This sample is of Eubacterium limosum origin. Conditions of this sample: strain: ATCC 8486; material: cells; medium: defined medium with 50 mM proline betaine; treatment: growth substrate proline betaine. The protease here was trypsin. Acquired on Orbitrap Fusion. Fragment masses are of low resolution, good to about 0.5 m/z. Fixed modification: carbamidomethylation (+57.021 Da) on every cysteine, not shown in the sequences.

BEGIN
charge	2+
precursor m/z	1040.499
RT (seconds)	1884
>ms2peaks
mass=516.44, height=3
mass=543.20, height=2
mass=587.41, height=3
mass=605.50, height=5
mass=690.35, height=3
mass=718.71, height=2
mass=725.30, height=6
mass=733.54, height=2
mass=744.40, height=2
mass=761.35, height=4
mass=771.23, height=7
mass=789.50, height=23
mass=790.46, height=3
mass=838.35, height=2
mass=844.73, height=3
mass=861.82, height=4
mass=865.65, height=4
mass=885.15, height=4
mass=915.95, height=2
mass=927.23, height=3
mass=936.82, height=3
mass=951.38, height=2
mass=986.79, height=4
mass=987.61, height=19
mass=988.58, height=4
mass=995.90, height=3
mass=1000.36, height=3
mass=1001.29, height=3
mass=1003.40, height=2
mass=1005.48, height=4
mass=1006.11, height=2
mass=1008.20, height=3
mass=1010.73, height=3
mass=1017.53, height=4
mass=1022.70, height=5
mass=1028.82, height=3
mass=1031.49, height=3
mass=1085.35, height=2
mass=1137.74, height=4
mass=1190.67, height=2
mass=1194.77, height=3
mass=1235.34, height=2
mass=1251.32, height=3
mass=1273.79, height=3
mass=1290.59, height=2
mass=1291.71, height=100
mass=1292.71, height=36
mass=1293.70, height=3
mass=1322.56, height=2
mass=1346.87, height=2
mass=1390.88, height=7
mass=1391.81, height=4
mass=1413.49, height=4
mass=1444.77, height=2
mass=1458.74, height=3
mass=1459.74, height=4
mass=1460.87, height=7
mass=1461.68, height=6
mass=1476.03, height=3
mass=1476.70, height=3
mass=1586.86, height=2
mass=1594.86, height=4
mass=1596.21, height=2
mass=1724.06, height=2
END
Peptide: AGVEEGM(ox)VPGGGSAFIETLDK
Match confidence: 99%
Calculated monoisotopic mass: 2078.9830 Da
Explained intensity: 55%
Backbone bonds with an ion: 8 of 20
Residues whose order the peaks leave open: A1-E4, G6-M7, G11-A14, F15-I16, E17-K21
Assignments:
1291.71 → y13
1292.71 → y13 M+1
789.50 → b8
1390.88 → y14
605.50 → y5
1594.86 → y16
1391.81 → y14 M+1
865.65 → y7
1137.74 → y11
790.46 → b8 M+1
1194.77 → y12
1273.79 → y13-H2O
690.35 → b7
587.41 → y5-H2O
1724.06 → y17
1586.86 → b17-H2O